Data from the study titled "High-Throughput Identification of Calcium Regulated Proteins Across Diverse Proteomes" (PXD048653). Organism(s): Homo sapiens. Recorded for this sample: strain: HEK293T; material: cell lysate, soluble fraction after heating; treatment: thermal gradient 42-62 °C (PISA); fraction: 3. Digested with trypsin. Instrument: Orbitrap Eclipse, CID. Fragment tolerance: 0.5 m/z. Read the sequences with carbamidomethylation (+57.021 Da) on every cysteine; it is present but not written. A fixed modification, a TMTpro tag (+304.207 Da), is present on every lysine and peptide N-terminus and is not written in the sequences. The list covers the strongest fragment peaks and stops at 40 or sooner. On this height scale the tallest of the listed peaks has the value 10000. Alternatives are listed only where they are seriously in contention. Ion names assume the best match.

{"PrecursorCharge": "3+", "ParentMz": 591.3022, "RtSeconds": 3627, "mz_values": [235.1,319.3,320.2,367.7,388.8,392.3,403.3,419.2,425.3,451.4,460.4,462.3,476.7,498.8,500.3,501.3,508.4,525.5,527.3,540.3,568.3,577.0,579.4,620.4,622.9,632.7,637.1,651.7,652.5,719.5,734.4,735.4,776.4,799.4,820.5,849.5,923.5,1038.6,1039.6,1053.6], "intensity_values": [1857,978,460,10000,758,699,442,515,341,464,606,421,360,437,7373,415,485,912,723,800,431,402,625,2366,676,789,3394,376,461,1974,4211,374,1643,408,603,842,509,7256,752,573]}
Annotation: [(403.3, "y3"), (500.3, "y4"), (319.3, "y5(2+)"), (734.4, "y6"), (367.7, "y6(2+)"), (849.5, "y7"), (425.3, "y7(2+)"), (498.8, "y8(2+)"), (1053.6, "y9"), (527.3, "y9(2+)"), (577.0, "y10(2+)"), (392.3, "b1"), (620.4, "b3"), (719.5, "b4"), (776.4, "b5"), (923.5, "b6"), (462.3, "b6(2+)"), (1038.6, "b7"), (637.1, "b9(2+)"), (799.4, "b12(2+)"), (501.3, "y4 13C"), (735.4, "y6 13C"), (1039.6, "b7 13C")]
Top hit: SPMVGFDPHPPMR
Certainty: 0.90
Not ruled out: SPMVGFDPPPHMR [0.10]
More than one peptide fits the precursor and some of the fragments.
Modifications: only the fixed ones; Formula: C73[13C]7H123N19[15N]2O20S2; Mass error: -1.3 ppm; Neutral mass: 1770.885 Da